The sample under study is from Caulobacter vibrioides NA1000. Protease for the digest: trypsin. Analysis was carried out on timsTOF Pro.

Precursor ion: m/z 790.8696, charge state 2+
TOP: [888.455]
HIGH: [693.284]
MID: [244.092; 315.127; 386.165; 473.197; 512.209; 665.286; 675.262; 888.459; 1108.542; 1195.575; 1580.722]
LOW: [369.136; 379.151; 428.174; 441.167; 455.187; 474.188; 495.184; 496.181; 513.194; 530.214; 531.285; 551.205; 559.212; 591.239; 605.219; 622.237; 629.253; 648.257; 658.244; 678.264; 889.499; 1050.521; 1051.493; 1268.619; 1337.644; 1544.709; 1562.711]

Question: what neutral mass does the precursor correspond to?
1579.725 Da, the result of (m/z minus 1.00728) times 2.

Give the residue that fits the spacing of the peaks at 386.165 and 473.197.
A difference of 87.032 is observed; it matches serine (S), residue mass 87.032.

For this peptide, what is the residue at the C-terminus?
R (arginine).

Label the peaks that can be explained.
b(2): 244.092
b(3): 315.127
b(4)-NH3: 369.136
b(4): 386.165
b(5)-H2O: 455.187
b(5): 473.197
b(6)-H2O: 512.209
b(6)-NH3: 513.194
b(6): 530.214
y(4): 531.285
a(7): 665.286
b(7)-H2O: 675.262
b(7): 693.284
y(7): 888.459
y(9): 1108.542
y(10): 1195.575
y(12): 1337.644
precursor: 1580.722

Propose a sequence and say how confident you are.
NEAASGYPPYNIER (99%)

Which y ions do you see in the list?
y4, y7, y9, y10 and y12.